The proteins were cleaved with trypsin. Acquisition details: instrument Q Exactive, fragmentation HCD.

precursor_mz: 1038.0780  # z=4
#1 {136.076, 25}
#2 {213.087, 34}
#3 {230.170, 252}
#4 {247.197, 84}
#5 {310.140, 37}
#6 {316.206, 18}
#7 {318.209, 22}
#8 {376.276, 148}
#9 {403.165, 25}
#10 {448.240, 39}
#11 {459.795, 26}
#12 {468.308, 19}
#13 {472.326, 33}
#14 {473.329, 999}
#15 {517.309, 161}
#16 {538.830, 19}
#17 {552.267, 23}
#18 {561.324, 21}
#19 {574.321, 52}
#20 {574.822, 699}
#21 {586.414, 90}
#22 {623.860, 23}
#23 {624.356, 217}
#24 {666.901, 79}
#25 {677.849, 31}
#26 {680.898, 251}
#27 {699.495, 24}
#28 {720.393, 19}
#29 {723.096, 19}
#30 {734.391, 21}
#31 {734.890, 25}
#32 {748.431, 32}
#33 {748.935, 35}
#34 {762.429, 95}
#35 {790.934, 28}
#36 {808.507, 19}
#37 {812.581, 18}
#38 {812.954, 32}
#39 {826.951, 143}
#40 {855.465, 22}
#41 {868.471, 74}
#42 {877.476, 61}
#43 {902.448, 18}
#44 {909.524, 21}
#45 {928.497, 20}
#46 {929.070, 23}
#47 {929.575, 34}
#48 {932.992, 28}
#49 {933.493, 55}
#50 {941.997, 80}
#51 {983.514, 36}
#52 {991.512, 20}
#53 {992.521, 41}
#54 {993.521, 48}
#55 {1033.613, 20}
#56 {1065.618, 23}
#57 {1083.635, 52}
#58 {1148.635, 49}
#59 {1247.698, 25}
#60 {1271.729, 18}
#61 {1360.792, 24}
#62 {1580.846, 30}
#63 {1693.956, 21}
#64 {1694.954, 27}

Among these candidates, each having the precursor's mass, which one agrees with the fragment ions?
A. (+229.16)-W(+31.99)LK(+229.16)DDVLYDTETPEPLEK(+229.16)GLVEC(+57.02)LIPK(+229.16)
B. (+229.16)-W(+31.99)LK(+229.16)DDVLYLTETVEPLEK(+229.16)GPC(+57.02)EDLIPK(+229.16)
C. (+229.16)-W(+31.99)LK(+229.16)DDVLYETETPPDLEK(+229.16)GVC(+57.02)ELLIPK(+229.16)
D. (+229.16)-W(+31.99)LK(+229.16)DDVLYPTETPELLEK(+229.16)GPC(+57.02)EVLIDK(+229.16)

C

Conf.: high, 90%
Annotated peaks: 136.076 = immonium Y | 213.087 = PD internal | 230.170 = intact tag | 310.140 = PPD internal | 376.276 = y1 | 403.165 = C(+57.02)EL internal | 448.240 = b1 | 459.795 = b3++ | 473.329 = y2 | 517.309 = b4++ | 552.267 = PPDLE internal | 561.324 = b2 | 574.822 = b5++ | 586.414 = y3 | 624.356 = b6++ | 680.898 = b7++ | 699.495 = y4 | 762.429 = b8++ | 812.581 = y5 | 826.951 = b9++ | 868.471 = b10-H2O++ | 877.476 = b10++ | 909.524 = PPDLEK(+229.16) internal | 929.070 = y12++ | 929.575 = y12++ isotope | 932.992 = b11-H2O++ | 933.493 = b11-H2O++ isotope | 941.997 = b11++ | 983.514 = b12-H2O++ | 992.521 = b12++ | 1033.613 = b4 | 1083.635 = y15++ | 1148.635 = b5 | 1247.698 = b6 | 1360.792 = b7